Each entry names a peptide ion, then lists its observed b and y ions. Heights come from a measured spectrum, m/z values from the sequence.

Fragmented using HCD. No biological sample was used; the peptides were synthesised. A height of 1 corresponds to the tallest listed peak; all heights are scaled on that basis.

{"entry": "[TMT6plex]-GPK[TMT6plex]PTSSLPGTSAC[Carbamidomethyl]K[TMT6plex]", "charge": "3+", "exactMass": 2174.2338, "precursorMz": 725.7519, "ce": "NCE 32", "peakList": [[268.657, 0.020, "y2^2"], [287.192, 0.030, "b1"], [371.255, 0.090, "b3^2"], [376.276, 0.120, "y1"], [398.215, 0.010, "y5^2"], [470.305, 0.050, "b5^2"], [475.252, 0.480, "y7^2"], [513.821, 0.090, "b6^2"], [531.794, 0.030, "y8^2"], [536.306, 0.160, "y2"], [557.337, 0.560, "b7^2"], [607.344, 0.130, "y3"], [613.879, 1.000, "b8^2"], [662.405, 0.040, "b9^2"], [690.916, 0.070, "b10^2"], [694.376, 0.280, "y4"], [717.877, 0.010, "y12^2"], [741.440, 0.110, "b11^2"], [784.956, 0.050, "b12^2"], [795.423, 0.080, "y5"], [820.475, 0.040, "b13^2"], [852.445, 0.150, "y6"], [900.490, 0.020, "b14^2"], [945.032, 0.030, "y14^2"], [949.497, 0.880, "y7"], [1026.635, 0.010, "b6"], [1062.582, 0.040, "y8"], [1113.667, 0.090, "b7"], [1149.614, 0.020, "y9"], [1226.751, 0.190, "b8"], [1236.646, 0.020, "y10"], [1434.746, 0.040, "y12"]]}

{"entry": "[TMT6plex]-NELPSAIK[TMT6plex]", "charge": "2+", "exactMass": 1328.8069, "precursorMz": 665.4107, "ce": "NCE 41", "peakList": [[344.213, 0.370, "b1"], [376.276, 0.400, "y1"], [473.256, 1.000, "b2"], [489.360, 0.140, "y2"], [560.397, 0.100, "y3"], [586.340, 0.340, "b3"], [647.429, 0.080, "y4"], [683.393, 0.030, "b4"], [744.482, 0.380, "y5"], [770.425, 0.070, "b5"], [841.462, 0.060, "b6"], [857.566, 0.040, "y6"], [954.546, 0.020, "b7"], [986.608, 0.010, "y7"]]}

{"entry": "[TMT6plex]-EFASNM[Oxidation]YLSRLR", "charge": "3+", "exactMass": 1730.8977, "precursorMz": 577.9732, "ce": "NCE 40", "peakList": [[175.119, 1.000, "y1"], [222.656, 0.095, "y3^2"], [266.172, 0.054, "y4^2"], [288.203, 0.216, "y2"], [322.714, 0.108, "y5^2"], [359.213, 0.648, "b1"], [404.245, 0.216, "y6^2"], [444.304, 0.041, "y3"], [506.281, 0.838, "b2"], [531.336, 0.176, "y4"], [577.318, 0.878, "b3"], [644.420, 0.203, "y5"], [664.350, 0.771, "b4"], [722.858, 0.027, "b10^2"], [778.393, 0.865, "b5"], [779.400, 0.446, "b11^2"], [807.484, 0.108, "y6"], [925.429, 0.041, "b6"], [1155.594, 0.014, "y9"]]}

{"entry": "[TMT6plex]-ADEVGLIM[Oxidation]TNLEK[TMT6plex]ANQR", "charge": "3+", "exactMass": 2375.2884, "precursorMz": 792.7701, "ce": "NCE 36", "peakList": [[175.119, 0.308, "y1"], [301.207, 0.154, "b1"], [416.234, 0.615, "b2"], [423.261, 0.385, "y5^2"], [488.258, 0.154, "y4"], [544.325, 0.077, "y7^2"], [545.277, 0.461, "b3"], [601.346, 0.385, "y8^2"], [644.345, 0.308, "b4"], [651.870, 0.154, "y9^2"], [701.367, 0.692, "b5"], [814.451, 1.000, "b6"], [845.515, 0.154, "y5"], [927.535, 0.461, "b7"], [974.558, 0.231, "y6"], [981.038, 0.077, "y15^2"], [1074.570, 0.077, "b8"], [1087.642, 0.154, "y7"], [1101.596, 0.077, "b16^2"], [1201.685, 0.154, "y8"], [1302.733, 0.154, "y9"]]}